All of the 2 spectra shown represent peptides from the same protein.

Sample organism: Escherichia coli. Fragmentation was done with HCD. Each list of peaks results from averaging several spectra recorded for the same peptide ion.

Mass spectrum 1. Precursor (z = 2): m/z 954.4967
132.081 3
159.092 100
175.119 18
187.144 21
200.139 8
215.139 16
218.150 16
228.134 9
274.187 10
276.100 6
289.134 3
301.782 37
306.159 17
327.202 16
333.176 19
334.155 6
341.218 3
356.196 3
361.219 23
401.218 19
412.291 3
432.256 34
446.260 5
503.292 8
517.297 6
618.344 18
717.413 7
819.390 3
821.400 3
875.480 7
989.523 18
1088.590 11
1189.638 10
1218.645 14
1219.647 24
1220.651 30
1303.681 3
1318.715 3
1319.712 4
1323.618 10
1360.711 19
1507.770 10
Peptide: TLWFGNTVNSAVTAIDAK, 99%
Annotation: 159.092: imm. W; 187.144: a2; 200.139: y2-H2O; 215.139: b2; 218.150: y2; 306.159: internal WF-CO; 333.176: y3; 334.155: internal WF; 401.218: b3; 446.260: y4; 517.297: y5; 618.344: y6; 717.413: y7; 875.480: y9; 989.523: y10; 1088.590: y11; 1189.638: y12; 1303.681: y13; 1360.711: y14; 1507.770: y15

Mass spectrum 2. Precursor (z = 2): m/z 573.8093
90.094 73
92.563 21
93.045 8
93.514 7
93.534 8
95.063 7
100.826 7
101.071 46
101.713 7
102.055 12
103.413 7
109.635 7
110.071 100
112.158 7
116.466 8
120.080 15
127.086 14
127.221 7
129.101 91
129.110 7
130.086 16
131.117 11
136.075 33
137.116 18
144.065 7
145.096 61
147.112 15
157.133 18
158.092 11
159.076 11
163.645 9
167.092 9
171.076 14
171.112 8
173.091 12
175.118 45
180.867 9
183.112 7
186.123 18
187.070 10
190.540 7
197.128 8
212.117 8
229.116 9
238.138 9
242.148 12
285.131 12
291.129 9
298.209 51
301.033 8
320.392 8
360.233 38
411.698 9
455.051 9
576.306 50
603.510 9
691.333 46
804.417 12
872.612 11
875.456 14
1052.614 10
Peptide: TGLALDSEGKR, 99%
Annotation: 102.055: imm. E; 129.110: imm. R; 158.092: y1-NH3; 159.076: b2; 175.118: y1; 360.233: y3; 576.306: y5; 691.333: y6; 804.417: y7; 875.456: y8

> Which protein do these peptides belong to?
Uncharacterized protein YncE (yncE, P76116).

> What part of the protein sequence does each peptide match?
TLWFGNTVNSAVTAIDAK (102-119), TGLALDSEGKR (188-198).

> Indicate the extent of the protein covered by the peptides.
Covered residues: 29/353 (8%).